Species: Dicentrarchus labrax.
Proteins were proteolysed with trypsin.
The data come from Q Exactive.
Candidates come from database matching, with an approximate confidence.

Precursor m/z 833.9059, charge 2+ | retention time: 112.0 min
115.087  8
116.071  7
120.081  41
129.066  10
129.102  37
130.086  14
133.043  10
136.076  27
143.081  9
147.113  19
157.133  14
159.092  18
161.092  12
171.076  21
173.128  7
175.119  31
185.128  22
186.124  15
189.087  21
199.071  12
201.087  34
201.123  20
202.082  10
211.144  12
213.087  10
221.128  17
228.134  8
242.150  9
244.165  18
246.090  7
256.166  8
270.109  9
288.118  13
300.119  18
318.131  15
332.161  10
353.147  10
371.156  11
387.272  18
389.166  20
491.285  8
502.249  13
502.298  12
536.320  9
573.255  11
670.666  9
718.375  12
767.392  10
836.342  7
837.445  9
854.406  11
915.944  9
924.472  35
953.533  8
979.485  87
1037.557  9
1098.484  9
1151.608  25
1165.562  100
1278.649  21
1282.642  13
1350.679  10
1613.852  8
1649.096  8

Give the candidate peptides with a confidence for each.
TSEALWFNSEDIVR (prob. 99%)

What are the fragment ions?
- immonium F, 120.081
- int. AL-CO, 157.133
- immonium W, 159.092
- a2, 161.092
- b2-H2O, 171.076
- y1, 175.119
- int. AL, 185.128
- b2, 189.087
- int. EA, 201.087
- int. NS, 202.082
- int. SEA-H2O, 270.109
- int. SEA, 288.118
- b3-H2O, 300.119
- b3, 318.131
- b4-H2O, 371.156
- y3, 387.272
- b4, 389.166
- b5, 502.249
- y4, 502.298
- y6, 718.375
- y8, 979.485
- y9, 1165.562
- y10, 1278.649

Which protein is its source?
Large ribosomal subunit protein uL1m (mrpl1, A0A8C4EPM5), residues 298 to 311.

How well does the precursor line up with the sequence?
Compared with the calculated m/z (833.9072), the error amounts to -1.6 ppm.

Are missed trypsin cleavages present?
No missed sites.